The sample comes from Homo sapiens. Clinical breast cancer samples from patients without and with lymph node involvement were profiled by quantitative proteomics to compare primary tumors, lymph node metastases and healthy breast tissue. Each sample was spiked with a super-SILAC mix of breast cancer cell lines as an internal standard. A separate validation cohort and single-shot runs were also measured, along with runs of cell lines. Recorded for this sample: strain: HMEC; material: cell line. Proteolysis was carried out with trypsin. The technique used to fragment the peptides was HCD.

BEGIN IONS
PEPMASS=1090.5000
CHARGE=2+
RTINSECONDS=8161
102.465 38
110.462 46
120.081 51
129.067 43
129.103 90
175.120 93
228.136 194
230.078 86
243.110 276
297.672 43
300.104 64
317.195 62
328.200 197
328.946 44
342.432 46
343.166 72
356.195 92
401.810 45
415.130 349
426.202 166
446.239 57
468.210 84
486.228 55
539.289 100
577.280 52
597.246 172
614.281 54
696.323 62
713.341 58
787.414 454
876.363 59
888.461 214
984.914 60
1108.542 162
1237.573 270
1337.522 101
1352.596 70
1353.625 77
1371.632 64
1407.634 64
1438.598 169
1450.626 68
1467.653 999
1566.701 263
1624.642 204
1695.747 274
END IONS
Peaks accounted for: 175.120 [y1], 317.195 [y3], 446.239 [y4], 577.280 [y5], 787.414 [y7], 888.461 [y8], 1108.542 [y10], 1237.573 [y11], 1352.596 [y12], 1467.653 [y13], 1566.701 [y14], 1695.747 [y15], 129.067 [b2], 243.110 [b3], 356.195 [b4], 614.281 [b6], 713.341 [b7], 1450.626 [y13-NH3], 468.210 [b5-NH3], 597.246 [b6-NH3], 696.323 [b7-NH3], 328.200 [a4], 228.136 [internal NL]
Call: GANLEEVN(deam)DEGYTPLMEAAR - 0.99
Mods: deamidation on N8 | Theoretical neutral mass: 2178.9739 Da | Explained intensity: 67% | Organism: Homo sapiens | Neutral mass: 2178.985 Da